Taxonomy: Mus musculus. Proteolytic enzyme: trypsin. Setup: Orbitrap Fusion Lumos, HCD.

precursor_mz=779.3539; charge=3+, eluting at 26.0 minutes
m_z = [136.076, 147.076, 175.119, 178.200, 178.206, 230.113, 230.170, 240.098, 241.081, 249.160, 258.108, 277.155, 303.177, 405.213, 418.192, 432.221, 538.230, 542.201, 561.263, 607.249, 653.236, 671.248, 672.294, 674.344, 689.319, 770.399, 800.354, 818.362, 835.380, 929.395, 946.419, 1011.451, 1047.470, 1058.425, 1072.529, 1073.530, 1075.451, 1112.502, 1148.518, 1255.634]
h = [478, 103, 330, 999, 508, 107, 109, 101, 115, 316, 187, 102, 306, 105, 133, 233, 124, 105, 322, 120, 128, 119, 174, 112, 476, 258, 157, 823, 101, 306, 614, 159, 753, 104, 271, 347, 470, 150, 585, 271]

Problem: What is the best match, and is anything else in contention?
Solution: YIQHM[+15.9949]EQELTTQEQEQER [good, 95%]

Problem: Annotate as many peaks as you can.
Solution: 136.076 is imm Y | 175.119 is y1+ | 230.113 is int(TQ) | 240.098 is int(EQ-H2O) | 249.160 is a2+ | 258.108 is int(EQ) | 277.155 is b2+ | 405.213 is b3+ | 432.221 is y3+ | 538.230 is b8++ | 542.201 is int(QHM[+15.9949]E) | 561.263 is y4+ | 1011.451 is b8-CH4SO+ | 1047.470 is y8+ | 1058.425 is b8-NH3+ | 1075.451 is b8+ | 1148.518 is y9+